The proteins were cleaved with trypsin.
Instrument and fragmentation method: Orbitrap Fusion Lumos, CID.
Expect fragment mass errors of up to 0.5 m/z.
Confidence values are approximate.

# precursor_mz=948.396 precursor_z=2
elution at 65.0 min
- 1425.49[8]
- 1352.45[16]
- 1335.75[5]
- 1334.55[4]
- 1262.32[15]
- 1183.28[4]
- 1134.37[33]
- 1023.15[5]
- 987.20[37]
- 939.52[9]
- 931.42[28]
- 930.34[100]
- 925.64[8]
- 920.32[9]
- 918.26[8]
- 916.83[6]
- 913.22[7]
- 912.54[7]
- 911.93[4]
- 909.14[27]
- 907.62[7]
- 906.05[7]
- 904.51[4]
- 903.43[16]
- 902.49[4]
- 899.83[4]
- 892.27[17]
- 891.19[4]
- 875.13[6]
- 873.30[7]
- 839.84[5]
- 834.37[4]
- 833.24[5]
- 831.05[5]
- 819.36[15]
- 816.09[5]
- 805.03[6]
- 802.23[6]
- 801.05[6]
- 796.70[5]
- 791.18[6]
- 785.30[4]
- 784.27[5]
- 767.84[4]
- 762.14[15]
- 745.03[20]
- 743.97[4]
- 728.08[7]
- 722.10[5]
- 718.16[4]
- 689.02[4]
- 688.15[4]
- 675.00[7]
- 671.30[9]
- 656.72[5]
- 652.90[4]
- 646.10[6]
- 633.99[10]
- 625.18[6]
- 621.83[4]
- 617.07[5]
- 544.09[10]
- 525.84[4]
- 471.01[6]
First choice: NNNQYGAFGGPTMSTSSY
Confidence in the match: 90%
Modified residues: none
Matched intensity: 60%
Measured neutral mass: 1894.777 Da
Termini: one end was not made by the enzyme
Matched peaks: 930.34 y9, 987.20 y10, 1134.37 y11, 931.42 y9 isotope, 909.14 b8, 745.03 b7-NH3, 892.27 b8-NH3, 1352.45 b13, 762.14 b7, 1262.32 y13, 633.99 b5, 544.09 y5, 939.52 p-H2O++, 1425.49 y14, 873.30 y8, 675.00 y6, 471.01 b4, 1023.15 b10, 617.07 b5-NH3, 1334.55 b13-H2O, 891.19 b8-H2O